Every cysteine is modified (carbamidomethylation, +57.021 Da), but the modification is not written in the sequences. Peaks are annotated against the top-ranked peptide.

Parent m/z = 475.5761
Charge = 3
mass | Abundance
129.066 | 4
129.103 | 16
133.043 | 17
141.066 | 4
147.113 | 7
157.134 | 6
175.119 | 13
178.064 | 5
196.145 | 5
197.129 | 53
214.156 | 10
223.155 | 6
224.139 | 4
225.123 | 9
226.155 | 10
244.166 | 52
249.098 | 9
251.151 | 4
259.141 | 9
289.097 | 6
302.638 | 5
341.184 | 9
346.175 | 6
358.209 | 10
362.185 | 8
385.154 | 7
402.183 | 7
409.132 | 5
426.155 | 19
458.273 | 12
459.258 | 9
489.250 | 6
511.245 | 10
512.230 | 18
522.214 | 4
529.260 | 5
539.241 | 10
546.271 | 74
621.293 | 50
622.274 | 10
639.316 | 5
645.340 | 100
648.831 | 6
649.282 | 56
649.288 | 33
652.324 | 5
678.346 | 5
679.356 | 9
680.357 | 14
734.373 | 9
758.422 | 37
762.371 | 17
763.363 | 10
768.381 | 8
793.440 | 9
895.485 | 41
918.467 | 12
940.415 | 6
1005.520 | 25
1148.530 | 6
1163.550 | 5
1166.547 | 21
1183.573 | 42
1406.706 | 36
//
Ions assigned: 147.113 is y1+ +K, 244.166 is y2+ +P, 358.209 is y3+ +N, 489.250 is y4+ +M, 546.271 is y5+ +G, 645.340 is y6+ +V, 758.422 is y7+ +I, 895.485 is y8+ +H, 1183.573 is y10+ +CQ, 648.831 is y11++ +L, 402.183 is b3+ +QLC, 129.103 is y1-H2O+, 226.155 is y2-H2O+, 341.184 is y3-NH3+, 1166.547 is y10-NH3+, 224.139 is b2-H2O+, 225.123 is b2-NH3+, 385.154 is b3-NH3+, 512.230 is b4-H2O+, 649.288 is b5-H2O+, 762.371 is b6-H2O+, 763.363 is b6-NH3+, 918.467 is b8-H2O+, 1163.550 is b10-H2O+, 214.156 is a2+, 223.155 is int HI-CO, 251.151 is int HI, 289.097 is int CQ, 426.155 is int CQH, 539.241 is int LCQH, 133.043 is immonium C(cam)
Assignment: QLCQHIVGMNPK
Est. probability: 0.99
PTMs: only the fixed ones
Formula: C60H101N19O17S2
Bonds covered: 11 of 11
Organism: Trichoplusia ni
Precursor neutral mass: 1423.706 Da
Order not shown by the fragments: none

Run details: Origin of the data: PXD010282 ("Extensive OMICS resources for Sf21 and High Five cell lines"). The study covers Spodoptera frugiperda and Trichoplusia ni. Sample conditions: strain: High Five; material: cells; extract: tryptic peptides, high pH reversed-phase prefractionated; method: MaxQuant Andromeda peak list, HCD FTMS. The protease here was trypsin. Where isotope peaks gave a fragment's charge, it was converted to its singly charged m/z.